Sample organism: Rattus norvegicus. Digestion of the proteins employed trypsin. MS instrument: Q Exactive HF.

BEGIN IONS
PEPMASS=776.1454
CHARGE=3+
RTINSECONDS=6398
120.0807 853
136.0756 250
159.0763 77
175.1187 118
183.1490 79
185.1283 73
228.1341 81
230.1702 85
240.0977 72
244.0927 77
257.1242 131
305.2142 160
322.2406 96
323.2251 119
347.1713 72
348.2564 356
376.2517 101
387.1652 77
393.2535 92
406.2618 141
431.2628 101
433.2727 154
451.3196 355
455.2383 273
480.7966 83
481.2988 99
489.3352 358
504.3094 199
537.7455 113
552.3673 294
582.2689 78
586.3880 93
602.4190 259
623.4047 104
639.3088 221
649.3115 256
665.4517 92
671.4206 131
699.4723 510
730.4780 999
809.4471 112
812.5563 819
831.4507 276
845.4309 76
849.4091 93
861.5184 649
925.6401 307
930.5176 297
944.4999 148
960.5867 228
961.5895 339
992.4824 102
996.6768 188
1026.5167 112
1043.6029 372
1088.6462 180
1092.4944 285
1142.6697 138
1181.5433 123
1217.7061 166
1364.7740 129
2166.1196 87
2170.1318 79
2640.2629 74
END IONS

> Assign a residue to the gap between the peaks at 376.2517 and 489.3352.
The interval measures 113.0835 and matches leucine or isoleucine (L/I), residue mass 113.0841.

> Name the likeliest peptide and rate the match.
{"(+304.21)-AIPILLASTVLVC(+57.02)GGLVGLR": "99%"}

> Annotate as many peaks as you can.
  812.5563 b5
  699.4723 b4
  1043.6029 y10
  489.3352 b2
  348.2564 a1
  925.6401 b6
  930.5176 y9
  831.4507 y8
  996.6768 b7
  305.2142 whole tag
  1142.6697 y11
  671.4206 y7
  175.1187 y1
  376.2517 b1
  586.3880 b3
  228.1341 int GGL